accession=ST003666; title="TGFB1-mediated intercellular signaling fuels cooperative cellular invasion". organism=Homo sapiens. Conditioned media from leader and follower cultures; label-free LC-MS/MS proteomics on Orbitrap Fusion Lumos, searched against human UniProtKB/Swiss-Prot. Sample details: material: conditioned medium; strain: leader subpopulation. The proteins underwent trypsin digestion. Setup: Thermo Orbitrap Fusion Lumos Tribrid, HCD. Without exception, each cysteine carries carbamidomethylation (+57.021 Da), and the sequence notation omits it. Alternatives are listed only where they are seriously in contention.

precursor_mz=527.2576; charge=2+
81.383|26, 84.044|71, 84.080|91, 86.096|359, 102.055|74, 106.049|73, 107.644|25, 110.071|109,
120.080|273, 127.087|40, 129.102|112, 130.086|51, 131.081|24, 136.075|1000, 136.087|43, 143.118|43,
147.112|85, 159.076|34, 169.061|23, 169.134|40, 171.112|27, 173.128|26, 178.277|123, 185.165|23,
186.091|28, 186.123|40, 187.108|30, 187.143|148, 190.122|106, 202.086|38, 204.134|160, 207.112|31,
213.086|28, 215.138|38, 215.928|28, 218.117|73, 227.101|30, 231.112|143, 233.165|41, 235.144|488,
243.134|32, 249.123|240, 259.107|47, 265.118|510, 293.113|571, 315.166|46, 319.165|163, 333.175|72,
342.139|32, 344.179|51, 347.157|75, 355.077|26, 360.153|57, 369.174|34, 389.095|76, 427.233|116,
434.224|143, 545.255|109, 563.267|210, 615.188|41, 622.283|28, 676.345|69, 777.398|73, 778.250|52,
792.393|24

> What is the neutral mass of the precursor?
1052.501 Da, found by subtracting 1.00728 from the m/z and multiplying the difference by 2.

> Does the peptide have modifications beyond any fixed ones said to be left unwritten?
No, there is none to report.

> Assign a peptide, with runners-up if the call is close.
1. EFTIETEGK	0.99

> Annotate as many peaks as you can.
y1+ at 147.112, y2+ at 204.134, y3+ at 333.175, y4+ at 434.224, y5+ at 563.267, y6+ at 676.345, y7+ at 777.398, y1-H2O+ at 129.102, y1-NH3+ at 130.086, y2-H2O+ at 186.123, y2-NH3+ at 187.108, y3-H2O+ at 315.166, y5-H2O+ at 545.255, b2-H2O+ at 259.107, b3-H2O+ at 360.153, a1+ at 102.055, a2+ at 249.123, int TIE at 344.179, imm(E-H2O) at 84.044, imm(K-NH3) at 84.080, imm(L/I) at 86.096, imm(F) at 120.080

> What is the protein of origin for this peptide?
Glycine--tRNA ligase (GARS1, P41250), residues 539 to 547.

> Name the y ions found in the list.
y1, y2, y3, y4, y5, y6 and y7.